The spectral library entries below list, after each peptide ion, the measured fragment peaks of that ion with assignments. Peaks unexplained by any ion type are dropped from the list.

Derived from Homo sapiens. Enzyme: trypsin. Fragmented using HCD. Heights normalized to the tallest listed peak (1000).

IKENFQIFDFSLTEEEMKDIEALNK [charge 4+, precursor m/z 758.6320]
```text
1549.746	70 [y13]
1448.690	53 [y12]
1319.655	75 [y11]
1190.611	69 [y10]
1136.577	175 [b9 13C]
1135.581	160 [b9]
1080.518	370 [y18²⁺ 13C]
1080.018	241 [y18²⁺]
1071.512	73 [y18-NH3²⁺]
1071.011	46 [y18-H2O²⁺]
1061.566	87 [y9]
1020.553	43 [b8]
1006.483	370 [y17²⁺]
997.477	53 [y17-H2O²⁺]
948.969	285 [y16²⁺]
930.530	92 [y8]
875.434	482 [y15²⁺]
873.484	416 [b7]
866.430	57 [y15-H2O²⁺]
856.459	91 [b7-NH3]
832.419	317 [y14²⁺ 13C]
831.917	284 [y14²⁺]
802.435	141 [y7]
775.376	472 [y13²⁺]
760.400	432 [b6]
743.375	160 [b6-NH3]
724.852	118 [y12²⁺]
687.405	89 [y6]
660.331	80 [y11²⁺]
632.341	98 [b5]
574.322	112 [y5]
568.298	45 [b9²⁺]
445.277	183 [y4]
437.248	55 [b7²⁺]
428.733	51 [b7-NH3²⁺]
380.704	137 [b6²⁺]
376.185	71 [internal IFD]
374.240	108 [y3]
372.191	124 [b6-NH3²⁺]
350.134	62 [internal DFS]
332.124	74 [internal DFS-H2O]
276.135	69 [internal FQ]
263.103	249 [internal FD]
261.157	327 [y2]
244.129	83 [y2-NH3]
242.187	63 [b2]
235.108	205 [internal FS]
231.098	52 [internal TE]
217.098	57 [internal FS-H2O]
201.124	51 [internal SL]
173.129	70 [internal SL-CO]
147.113	67 [y1]
129.103	347 [y1-H2O]
120.081	1000 [imm. F]
```
Confidence in the match: 99%

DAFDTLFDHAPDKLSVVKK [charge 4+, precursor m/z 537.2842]
```text
1084.671	75 [y10]
1013.632	277 [y9]
907.000	51 [y16²⁺]
849.477	90 [y15²⁺]
801.552	45 [y7]
798.953	98 [y14²⁺]
742.416	232 [y13²⁺]
673.459	68 [y6]
668.880	95 [y12²⁺]
640.367	44 [internal PDKLSV]
611.368	130 [y11²⁺]
560.376	174 [y5]
507.321	56 [y9²⁺]
471.197	89 [internal FDHA]
400.161	107 [internal FDH]
374.276	65 [y3]
364.149	110 [internal FDT]
346.139	67 [internal FDT-H2O]
341.179	57 [internal PDK]
324.129	58 [internal DHA]
275.207	187 [y2]
257.198	50 [y2-H2O]
187.071	324 [b2]
159.076	1000 [a2]
```
Confidence in the match: 99%